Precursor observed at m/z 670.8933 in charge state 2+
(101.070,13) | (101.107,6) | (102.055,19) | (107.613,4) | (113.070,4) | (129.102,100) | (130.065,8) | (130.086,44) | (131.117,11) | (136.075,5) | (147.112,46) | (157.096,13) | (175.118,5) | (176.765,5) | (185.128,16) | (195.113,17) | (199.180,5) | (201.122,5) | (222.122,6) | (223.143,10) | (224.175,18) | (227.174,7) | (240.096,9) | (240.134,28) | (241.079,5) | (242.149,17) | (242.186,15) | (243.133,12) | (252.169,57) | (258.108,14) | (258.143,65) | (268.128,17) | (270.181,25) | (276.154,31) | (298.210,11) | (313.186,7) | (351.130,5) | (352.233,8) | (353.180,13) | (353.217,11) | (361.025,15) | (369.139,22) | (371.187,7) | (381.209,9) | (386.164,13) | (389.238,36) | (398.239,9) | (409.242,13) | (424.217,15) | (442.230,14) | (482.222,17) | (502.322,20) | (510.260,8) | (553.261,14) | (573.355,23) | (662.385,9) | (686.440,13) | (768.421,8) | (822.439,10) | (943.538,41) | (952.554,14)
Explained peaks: 147.112 y1, 276.154 y2, 389.238 y3, 502.322 y4, 573.355 y5, 686.440 y6, 943.538 y8, 157.096 b1, 270.181 b2, 398.239 b3, 768.421 b6, 952.554 b8, 130.086 y1-NH3, 258.143 y2-H2O, 252.169 b2-H2O, 381.209 b3-NH3, 510.260 b4-NH3, 822.439 b7-NH3, 129.102 a1, 242.186 a2, 662.385 precursor-NH3 2+, 185.128 int. LA, 199.180 int. LL-CO, 227.174 int. LL, 240.096 int. QE-H2O, 242.149 int. LQ, 243.133 int. LE, 258.108 int. QE, 298.210 int. LAL, 313.186 int. QLA, 386.164 int. QEQ, 442.230 int. EQLA, 101.070 imm. Q, 101.107 imm. K, 102.055 imm. E
Candidate sequences:
1. [Formyl]-KLQEQLALLEK - probable
PTMs: formylation on the N-terminus | Molecular formula: C60H105N15O19 | Mass error: +0.7 ppm | Explained intensity: 73% | Backbone bonds with an ion: 9 of 10 | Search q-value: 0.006 | Organism: Pseudomonas aeruginosa | Precursor neutral mass: 1339.772 Da | Stretches of unproven order: E4-Q5

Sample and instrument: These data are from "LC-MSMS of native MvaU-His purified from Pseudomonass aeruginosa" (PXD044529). Species sampled: Pseudomonas aeruginosa PAO1. Recorded for this sample: strain: MPAO1 mvaU-His; material: purified MvaU-His protein (gel band). The peptides result from digestion with trypsin. Run on Q Exactive.